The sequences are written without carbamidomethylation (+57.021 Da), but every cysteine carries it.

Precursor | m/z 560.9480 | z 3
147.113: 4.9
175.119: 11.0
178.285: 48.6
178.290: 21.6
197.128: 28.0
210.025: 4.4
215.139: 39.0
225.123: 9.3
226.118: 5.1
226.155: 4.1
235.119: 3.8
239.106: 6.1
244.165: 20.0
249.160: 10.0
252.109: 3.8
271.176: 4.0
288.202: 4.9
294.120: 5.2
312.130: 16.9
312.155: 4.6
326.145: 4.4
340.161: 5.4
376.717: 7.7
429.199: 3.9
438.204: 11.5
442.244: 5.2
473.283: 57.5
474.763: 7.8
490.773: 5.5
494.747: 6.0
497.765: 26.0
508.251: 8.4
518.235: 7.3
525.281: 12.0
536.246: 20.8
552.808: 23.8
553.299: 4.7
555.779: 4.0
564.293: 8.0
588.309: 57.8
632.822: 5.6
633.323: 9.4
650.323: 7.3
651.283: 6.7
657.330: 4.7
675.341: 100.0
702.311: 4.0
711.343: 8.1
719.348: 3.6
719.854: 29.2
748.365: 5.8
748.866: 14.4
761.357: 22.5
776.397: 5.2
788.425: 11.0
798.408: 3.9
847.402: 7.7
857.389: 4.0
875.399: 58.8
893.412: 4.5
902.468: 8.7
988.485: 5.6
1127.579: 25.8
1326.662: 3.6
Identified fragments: 175.119 = y_1 | 288.202 = y_2 | 473.283 = y_4 | 588.309 = y_5 | 675.341 = y_6 | 788.425 = y_7 | 902.468 = y_8 | 1127.579 = y_10 | 564.293 = y_10^2 | 632.822 = y_11^2 | 719.854 = y_13^2 | 776.397 = y_14^2 | 893.412 = b_8 | 271.176 = y_2-17 | 657.330 = y_6-18 | 555.779 = y_10-17^2 | 711.343 = y_13-17^2 | 225.123 = b_2-18 | 312.155 = b_3-18 | 536.246 = b_5-18 | 761.357 = b_7-18 | 875.399 = b_8-18 | 438.204 = b_8-18^2 | 988.485 = b_9-18 | 494.747 = b_9-18^2 | 215.139 = a_2 | 226.118 = internal-PQ | 235.119 = internal-HP | 294.120 = internal-SSH-18 | 312.130 = internal-SSH | 340.161 = internal-PQN
Likeliest peptide: ELSSHPQNLSDGQIR
Confidence: high
Mods: none | Molecular formula: C69H113N23O26 | Precursor mass error: -0.3 ppm | Explained intensity: 63% | Bond coverage: 11 of 14 | Protein: Uncharacterized protein YbjD (ybjD, P75828) | Residues: 192-206 | Order not shown by the fragments: P6-Q7, G12-Q13

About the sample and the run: Sample source (organism): Escherichia coli. The sample: run type: fraction series; strain: K12; material: affinity pull-down eluate from cell lysate; genotype: SPA-tagged rpoB; treatment: anti-FLAG pull-down, bait RpoB; extract: sulfo-SDA crosslinked tryptic peptides, peptide size exclusion fraction; fraction: SEC fraction 11. Proteins were digested with trypsin. Spectra from Orbitrap Fusion Lumos.